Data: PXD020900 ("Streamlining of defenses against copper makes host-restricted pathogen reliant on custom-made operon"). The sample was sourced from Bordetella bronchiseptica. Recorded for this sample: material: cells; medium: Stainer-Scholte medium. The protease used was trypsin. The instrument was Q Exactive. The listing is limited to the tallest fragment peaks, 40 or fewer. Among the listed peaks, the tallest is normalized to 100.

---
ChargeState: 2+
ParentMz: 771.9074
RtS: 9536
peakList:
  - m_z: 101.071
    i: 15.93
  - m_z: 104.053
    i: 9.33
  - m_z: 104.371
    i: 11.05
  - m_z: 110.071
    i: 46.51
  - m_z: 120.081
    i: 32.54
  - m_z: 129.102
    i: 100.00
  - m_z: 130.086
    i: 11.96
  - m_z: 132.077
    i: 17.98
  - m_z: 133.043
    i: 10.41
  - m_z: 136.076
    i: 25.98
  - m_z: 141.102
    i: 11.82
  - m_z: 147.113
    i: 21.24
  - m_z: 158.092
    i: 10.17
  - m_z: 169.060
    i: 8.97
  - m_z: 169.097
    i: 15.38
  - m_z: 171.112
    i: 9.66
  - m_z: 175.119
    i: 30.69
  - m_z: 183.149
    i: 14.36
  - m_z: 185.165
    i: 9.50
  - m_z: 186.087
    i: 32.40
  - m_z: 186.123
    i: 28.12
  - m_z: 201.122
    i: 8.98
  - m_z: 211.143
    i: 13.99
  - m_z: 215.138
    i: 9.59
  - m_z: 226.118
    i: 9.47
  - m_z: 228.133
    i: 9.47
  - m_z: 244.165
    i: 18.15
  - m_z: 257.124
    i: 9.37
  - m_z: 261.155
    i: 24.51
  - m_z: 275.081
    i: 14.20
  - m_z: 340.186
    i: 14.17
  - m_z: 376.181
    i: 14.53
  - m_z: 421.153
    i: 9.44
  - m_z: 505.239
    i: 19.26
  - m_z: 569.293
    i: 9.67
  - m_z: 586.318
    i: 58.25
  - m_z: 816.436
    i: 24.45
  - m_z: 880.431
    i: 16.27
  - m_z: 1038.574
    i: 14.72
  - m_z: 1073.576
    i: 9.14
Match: GKGFDPIEIPLDNK, probability 90%
PTMs: none
Precursor error: -5.6 ppm
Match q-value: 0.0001
Residues the ladder does not order: G1-K2, G3-D5, P6-I9, P10-L11
Fragment ions: 120.081 immonium F, 129.102 y1-H2O, 130.086 y1-NH3, 147.113 y1, 169.097 b2-NH3, 186.123 b2, 226.118 b3-NH3, 261.155 y2, 340.186 internal-PIE, 376.181 y3, 505.239 b5, 569.293 y5-NH3, 586.318 y5, 1038.574 y9